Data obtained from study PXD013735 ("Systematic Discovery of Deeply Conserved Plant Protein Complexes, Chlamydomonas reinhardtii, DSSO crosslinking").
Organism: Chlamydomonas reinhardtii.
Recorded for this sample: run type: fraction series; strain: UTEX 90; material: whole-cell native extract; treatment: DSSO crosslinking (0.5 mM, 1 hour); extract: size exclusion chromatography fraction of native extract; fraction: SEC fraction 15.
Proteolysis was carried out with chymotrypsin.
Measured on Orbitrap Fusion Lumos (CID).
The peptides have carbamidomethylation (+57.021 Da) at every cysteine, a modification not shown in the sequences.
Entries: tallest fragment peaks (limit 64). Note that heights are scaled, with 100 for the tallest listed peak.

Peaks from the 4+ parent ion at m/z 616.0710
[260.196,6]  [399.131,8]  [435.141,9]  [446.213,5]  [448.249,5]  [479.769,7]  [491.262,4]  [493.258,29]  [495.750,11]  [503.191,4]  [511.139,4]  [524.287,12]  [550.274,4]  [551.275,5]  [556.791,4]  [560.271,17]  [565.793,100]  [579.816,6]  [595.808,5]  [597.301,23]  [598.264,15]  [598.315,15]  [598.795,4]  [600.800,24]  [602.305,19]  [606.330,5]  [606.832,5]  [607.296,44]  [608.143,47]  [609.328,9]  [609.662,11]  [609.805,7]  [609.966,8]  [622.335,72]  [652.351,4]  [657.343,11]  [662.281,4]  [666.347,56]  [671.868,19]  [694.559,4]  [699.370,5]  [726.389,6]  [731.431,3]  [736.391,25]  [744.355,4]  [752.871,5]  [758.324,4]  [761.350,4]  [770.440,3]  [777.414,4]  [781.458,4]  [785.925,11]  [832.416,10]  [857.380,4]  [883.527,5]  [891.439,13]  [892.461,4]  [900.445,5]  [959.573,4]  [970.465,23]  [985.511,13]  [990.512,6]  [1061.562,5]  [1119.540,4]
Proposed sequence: TKATCDTIVEVLN(deam)GGDATKPRTL, probability 0.80
Measured neutral mass: 2460.255 Da
Ions assigned:
446.213 b8 2+
448.249 y13 3+
479.769 y9 2+
491.262 y14 3+
495.750 b9 2+
524.287 y15 3+
556.791 y11-H2O 2+
560.271 b10 2+
565.793 y11 2+
600.800 b11-H2O 2+
609.805 b11 2+
622.335 y12 2+
657.343 b12-H2O 2+
666.347 b12 2+
671.868 y13 2+
736.391 y14 2+
777.414 y15-NH3 2+
785.925 y15 2+
1119.540 b10